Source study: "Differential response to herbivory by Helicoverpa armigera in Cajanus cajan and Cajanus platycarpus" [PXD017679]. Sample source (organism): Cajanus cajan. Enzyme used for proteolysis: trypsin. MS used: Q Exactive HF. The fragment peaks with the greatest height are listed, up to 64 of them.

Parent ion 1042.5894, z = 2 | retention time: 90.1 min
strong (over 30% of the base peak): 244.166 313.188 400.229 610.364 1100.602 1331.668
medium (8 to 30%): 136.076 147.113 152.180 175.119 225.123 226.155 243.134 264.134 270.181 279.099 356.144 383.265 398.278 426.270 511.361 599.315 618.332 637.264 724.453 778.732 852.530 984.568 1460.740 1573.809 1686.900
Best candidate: LKGVLLESGSPEEFQLLPK
Estimated confidence: 90%
Could also be: -
Modified residues: none
Matched intensity: 49%
Bonds covered: 6 of 18
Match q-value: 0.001
Stretches of unproven order: L1-V4, E7-S10, P11-L17
Ion assignments: y2 244.166, y9 1100.602, b10 984.568, int. GVL 270.181, int. LE-H2O 225.123, b5 511.361, y15 1686.900, b4 398.278, y13 1460.740, int. PEE 356.144, y2-H2O 226.155, y14 1573.809, int. LE 243.134, y1 147.113, int. GVLL 383.265